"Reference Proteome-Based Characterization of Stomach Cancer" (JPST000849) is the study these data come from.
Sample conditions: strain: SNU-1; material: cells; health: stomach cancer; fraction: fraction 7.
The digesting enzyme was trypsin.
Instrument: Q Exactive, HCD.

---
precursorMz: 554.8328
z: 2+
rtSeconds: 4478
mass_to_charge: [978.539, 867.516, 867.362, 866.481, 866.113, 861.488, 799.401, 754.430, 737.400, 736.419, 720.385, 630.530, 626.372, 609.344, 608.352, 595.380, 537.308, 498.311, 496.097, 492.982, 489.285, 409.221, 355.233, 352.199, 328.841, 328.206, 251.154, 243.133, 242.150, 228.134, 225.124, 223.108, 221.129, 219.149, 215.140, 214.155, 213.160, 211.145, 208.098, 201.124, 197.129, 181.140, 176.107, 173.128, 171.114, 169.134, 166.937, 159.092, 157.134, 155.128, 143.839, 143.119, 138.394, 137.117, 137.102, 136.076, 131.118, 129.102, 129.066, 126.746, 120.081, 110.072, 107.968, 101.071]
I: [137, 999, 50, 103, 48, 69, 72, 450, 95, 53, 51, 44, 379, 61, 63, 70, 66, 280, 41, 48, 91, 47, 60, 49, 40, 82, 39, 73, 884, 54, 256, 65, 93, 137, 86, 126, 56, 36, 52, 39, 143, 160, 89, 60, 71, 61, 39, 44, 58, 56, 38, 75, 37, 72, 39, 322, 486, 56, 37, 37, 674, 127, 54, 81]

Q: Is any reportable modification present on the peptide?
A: Yes. Present: a heavy SILAC label on R9.

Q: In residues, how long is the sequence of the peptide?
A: A total of 9 residues.

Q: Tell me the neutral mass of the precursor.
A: The neutral mass is 1107.651 Da, from (m/z − 1.00728) × 2.

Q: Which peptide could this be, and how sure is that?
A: LQLQQGLFR(+6)
Match probability: 99%

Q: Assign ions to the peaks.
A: {"101.071": "imm(Q)", "120.081": "imm(F)", "143.119": "int GL-CO", "171.114": "int GL", "181.140": "y1", "214.155": "a2", "225.124": "b2-NH3", "242.150": "b2", "328.206": "y2", "355.233": "b3", "498.311": "y4", "609.344": "y5-NH3", "626.372": "y5", "737.400": "y6-NH3", "754.430": "y6", "867.516": "y7", "978.539": "y8-NH3"}

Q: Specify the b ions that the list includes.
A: b2 and b3.

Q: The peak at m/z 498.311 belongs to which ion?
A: m/z 498.311 is y4: the last 4 residues (GLFR), charge 1+.

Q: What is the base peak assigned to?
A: What appears at m/z 867.516 is y7, namely the last 7 residues (LQQGLFR), charge 1+.

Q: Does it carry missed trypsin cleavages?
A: Zero missed sites.